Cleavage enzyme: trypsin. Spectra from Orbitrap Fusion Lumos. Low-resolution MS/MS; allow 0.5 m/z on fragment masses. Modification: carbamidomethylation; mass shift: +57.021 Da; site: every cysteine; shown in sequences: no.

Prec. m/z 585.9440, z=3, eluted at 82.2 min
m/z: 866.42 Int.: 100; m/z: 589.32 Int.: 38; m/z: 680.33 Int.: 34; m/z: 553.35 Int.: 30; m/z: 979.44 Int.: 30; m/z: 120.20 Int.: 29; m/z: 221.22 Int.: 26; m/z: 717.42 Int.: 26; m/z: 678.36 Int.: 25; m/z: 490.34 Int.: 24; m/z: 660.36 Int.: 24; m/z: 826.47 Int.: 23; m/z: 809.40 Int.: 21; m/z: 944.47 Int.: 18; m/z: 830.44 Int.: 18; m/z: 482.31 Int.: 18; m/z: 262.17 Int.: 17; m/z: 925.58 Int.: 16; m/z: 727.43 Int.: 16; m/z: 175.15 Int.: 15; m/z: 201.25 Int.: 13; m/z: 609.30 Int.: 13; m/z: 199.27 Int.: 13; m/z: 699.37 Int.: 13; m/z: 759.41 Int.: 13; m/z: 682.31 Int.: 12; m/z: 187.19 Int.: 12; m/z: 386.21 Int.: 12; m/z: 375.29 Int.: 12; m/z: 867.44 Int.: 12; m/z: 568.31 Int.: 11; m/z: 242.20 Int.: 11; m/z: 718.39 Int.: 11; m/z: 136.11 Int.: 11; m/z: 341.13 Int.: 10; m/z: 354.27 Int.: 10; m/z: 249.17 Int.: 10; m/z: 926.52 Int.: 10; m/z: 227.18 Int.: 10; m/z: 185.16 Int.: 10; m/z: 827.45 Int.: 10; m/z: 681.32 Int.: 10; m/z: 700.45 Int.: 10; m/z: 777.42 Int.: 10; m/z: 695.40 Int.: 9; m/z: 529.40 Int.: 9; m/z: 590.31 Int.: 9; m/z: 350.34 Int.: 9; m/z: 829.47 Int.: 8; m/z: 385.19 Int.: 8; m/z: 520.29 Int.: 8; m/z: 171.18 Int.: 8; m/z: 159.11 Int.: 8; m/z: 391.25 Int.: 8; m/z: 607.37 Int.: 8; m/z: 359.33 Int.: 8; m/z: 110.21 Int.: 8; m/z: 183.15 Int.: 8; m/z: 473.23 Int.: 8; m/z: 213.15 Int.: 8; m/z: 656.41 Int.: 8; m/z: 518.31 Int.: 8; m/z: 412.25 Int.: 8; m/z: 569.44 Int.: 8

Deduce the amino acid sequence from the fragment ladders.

Neutral precursor mass: 1754.810 Da, from m/z 585.9440 at charge 3+.

Start at 19.018 (water plus a proton) and follow the y series from the C-terminus:
y1 175.15: +156.13 = R
y2 262.17: +87.02 = S
y3 391.25: +129.08 = E
y 609.30: +218.05 = possibly A + F, or A + M(+15.99), or M + S
y 680.33: +71.03 = A
y 809.40: +129.07 = E
y 866.42: +57.02 = G
y 979.44: +113.02 = L/I
How far from the last y ion to MH+? 776.38 = an open gap

b series, read from the N-terminus, starting from a proton (1.007):
b2 249.17: +248.16 = possibly F + T, or M(+15.99) + T
b3 350.34: +101.17 = T
b 607.37: +257.03 = possibly A + W, or C(+57.02) + P, or E + K/Q, or R + T
b 678.36: +70.99 = A
b 777.42: +99.06 = V

Combined: {248.16}T{257.03}AVLGEA{218.05}ESR. These steps give only the mass of each gap. L = Leu or Ile.

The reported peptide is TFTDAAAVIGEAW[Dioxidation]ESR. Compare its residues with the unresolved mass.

TF weighs 248.116, for the gap of 248.16.
DAA weighs 257.101, for the gap of 257.03.
W[Dioxidation] weighs 218.069, for the gap of 218.05.
The peptide's calculated mass is 1754.811 Da.

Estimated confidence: strong, 90%
Labelled peaks: 175.15 [y1]; 262.17 [y2]; 391.25 [y3]; 609.30 [y4]; 680.33 [y5]; 809.40 [y6]; 866.42 [y7]; 979.44 [y8]; 490.34 [y8^2]; 249.17 [b2]; 350.34 [b3]; 607.37 [b6]; 678.36 [b7]; 777.42 [b8]; 518.31 [b5-H2O]; 589.32 [b6-H2O]; 660.36 [b7-H2O]; 759.41 [b8-H2O]; 221.22 [a2]; 120.20 [imm(F)]; 590.31 [b6-H2O 13C]; 681.32 [y5 13C]; 867.44 [y7 13C]